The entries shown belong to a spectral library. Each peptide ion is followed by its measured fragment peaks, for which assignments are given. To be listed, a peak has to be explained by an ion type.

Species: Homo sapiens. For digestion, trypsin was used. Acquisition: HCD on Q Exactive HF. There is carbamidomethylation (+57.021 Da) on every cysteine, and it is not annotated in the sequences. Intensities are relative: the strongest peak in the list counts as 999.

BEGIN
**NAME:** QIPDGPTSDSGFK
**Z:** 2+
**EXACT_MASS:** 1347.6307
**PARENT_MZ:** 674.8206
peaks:
1) 120.081 630 immonium F
2) 129.102 225 y1-H2O
3) 130.086 168 y1-NH3
4) 147.112 292 y1
5) 185.092 112 internal PD-CO
6) 213.086 166 internal PD
7) 214.154 999 a2
8) 224.138 143 b2-H2O
9) 225.122 73 b2-NH3
10) 242.149 212 b2
11) 270.107 107 internal PDG
12) 438.232 147 y4
13) 545.246 61 y11-H2O++
14) 553.257 106 y5
15) 554.249 240 y11++
16) 640.290 103 y6
17) 838.393 75 y8
18) 895.413 538 y9
19) 1010.437 222 y10
20) 1107.490 845 y11
END
Certainty: 99%

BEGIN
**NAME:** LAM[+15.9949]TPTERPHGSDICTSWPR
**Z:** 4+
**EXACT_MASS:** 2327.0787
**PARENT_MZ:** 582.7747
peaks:
1) 133.043 633 immonium C(cam)
2) 157.133 475 a2
3) 159.091 400 immonium W
4) 175.119 418 y1
5) 185.128 330 b2
6) 255.145 254 y2-NH3
7) 272.171 501 y2
8) 332.164 152 b3
9) 458.251 461 y3
10) 470.553 143 b13+++
11) 545.281 824 y4
12) 646.329 999 y5
13) 696.321 133 b13-H2O++
14) 705.326 648 b13++
15) 761.868 130 b14++
16) 806.360 455 y6
17) 948.441 303 y16++
END
Certainty: 99%

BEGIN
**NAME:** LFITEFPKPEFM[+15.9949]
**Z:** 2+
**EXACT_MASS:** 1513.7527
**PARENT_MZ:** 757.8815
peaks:
1) 120.081 612 immonium F
2) 166.053 195 y1
3) 233.164 999 a2
4) 249.122 110 y2-CH4SO
5) 261.159 991 b2
6) 313.121 265 y2
7) 373.222 166 internal FPK
8) 374.170 125 y6-NH3++
9) 378.165 85 y3-CH4SO
10) 475.218 100 y4-CH4SO
11) 491.252 147 internal FITE
12) 539.215 844 y4
13) 599.315 156 internal PKPEF
14) 603.312 98 y5-CH4SO
15) 700.362 136 y6-CH4SO
16) 764.364 485 y6
17) 847.434 128 y7-CH4SO
18) 911.434 204 y7
19) 1040.473 131 y8
20) 1141.520 241 y9
END
Certainty: 99%